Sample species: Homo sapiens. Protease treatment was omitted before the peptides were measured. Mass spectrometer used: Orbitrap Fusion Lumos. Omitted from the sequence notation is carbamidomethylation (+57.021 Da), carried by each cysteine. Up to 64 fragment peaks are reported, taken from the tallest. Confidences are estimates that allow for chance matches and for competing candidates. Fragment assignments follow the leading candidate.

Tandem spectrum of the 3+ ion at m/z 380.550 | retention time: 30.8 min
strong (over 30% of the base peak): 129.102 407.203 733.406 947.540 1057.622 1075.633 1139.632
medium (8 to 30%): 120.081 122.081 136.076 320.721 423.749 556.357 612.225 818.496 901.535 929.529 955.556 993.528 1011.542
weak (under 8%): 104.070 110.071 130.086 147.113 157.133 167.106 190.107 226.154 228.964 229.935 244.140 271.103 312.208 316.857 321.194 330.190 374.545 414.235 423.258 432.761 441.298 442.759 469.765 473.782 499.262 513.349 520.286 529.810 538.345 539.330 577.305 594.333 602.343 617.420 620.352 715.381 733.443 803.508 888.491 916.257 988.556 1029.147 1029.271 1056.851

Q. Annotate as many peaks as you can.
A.
y1+ +K: 147.11
y5+: 620.35
y6+ +L: 733.44
b2+ +RS: 244.14
b3+ +Y: 407.20
b4+ +L: 520.29
b5+ +G: 577.31
b6+ +R: 733.41
b7++ +L: 423.75
b8+ +M[+15.9949]: 993.53
y1-H2O+: 129.10
y1-NH3+: 130.09
y5-CH4SO+: 556.36
b8-CH4SO+: 929.53
prec-H2O+++: 374.55
prec+: 1139.63
immonium Y: 136.08

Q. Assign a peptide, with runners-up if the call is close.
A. {"RSYLGRLM[+15.9949]K": "99%"}

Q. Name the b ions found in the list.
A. b2, b3, b4, b5, b6, b7 and b8.

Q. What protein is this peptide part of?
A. Vacuolar protein sorting-associated protein 52 homolog (VPS52, Q8N1B4), residues 301 to 309.